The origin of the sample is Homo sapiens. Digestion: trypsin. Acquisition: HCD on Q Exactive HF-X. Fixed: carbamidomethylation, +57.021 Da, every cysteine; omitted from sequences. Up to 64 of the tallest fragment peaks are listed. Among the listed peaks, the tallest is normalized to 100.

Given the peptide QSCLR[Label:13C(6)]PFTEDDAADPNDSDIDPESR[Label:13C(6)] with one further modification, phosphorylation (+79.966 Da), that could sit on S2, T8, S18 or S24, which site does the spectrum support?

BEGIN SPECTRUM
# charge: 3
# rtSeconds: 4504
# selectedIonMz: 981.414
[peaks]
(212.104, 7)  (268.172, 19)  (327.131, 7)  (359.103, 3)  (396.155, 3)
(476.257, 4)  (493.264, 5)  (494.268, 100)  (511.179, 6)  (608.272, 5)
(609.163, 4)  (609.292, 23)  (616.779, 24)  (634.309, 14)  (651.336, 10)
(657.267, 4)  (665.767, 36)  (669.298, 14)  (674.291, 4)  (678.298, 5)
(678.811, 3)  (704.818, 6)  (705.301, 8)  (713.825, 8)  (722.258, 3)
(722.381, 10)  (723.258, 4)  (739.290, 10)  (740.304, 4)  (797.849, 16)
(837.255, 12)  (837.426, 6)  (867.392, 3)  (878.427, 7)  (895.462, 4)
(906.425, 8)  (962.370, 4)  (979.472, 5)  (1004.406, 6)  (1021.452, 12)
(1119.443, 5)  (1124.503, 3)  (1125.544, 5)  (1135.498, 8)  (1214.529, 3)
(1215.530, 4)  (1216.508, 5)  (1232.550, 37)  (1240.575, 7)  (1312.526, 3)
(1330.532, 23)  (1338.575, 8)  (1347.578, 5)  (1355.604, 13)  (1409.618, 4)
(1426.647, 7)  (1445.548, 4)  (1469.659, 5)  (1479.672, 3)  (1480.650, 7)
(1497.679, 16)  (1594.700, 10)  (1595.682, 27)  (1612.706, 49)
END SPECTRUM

y2 at 268.172, y4 at 494.268 and y5 at 609.292 can be matched with the modification on S18, but not with it on S24. The fragment evidence, y11²⁺ at 665.767, y11 at 1330.532 and b14 at 1612.706, agrees with S18 but not with T8. y11²⁺ at 665.767, y11 at 1330.532 and b14 at 1612.706: consistent with S18, not with S2. Site assignment: S18 (QSCLR[Label:13C(6)]PFTEDDAADPNDS[Phospho]DIDPESR[Label:13C(6)]).

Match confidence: 0.99
Marked peaks:
- 212.104: internal PN
- 268.172: y2
- 327.131: internal DPN
- 359.103: b3-NH3
- 476.257: y4-H2O
- 494.268: y4
- 609.292: y5
- 616.779: y11-H3PO4²⁺
- 634.309: b5-NH3
- 651.336: b5
- 665.767: y11²⁺
- 669.298: b11-H2O²⁺
- 674.291: y12-H3PO4²⁺
- 678.298: b11²⁺
- 704.818: b12-H2O²⁺
- 713.825: b12²⁺
- 722.381: y6
- 797.849: b14-H2O²⁺
- 878.427: b7-NH3
- 895.462: b7
- 906.425: y8-H3PO4
- 979.472: b8-NH3
- 1004.406: y8
- 1021.452: y9-H3PO4
- 1119.443: y9
- 1125.544: b9
- 1135.498: y10-H3PO4
- 1232.550: y11-H3PO4
- 1240.575: b10
- 1312.526: y11-H2O
- 1330.532: y11
- 1338.575: b11-NH3
- 1347.578: y12-H3PO4
- 1355.604: b11
- 1409.618: b12-NH3
- 1426.647: b12
- 1445.548: y12
- 1479.672: b13-H2O
- 1480.650: b13-NH3
- 1497.679: b13
- 1594.700: b14-H2O
- 1595.682: b14-NH3
- 1612.706: b14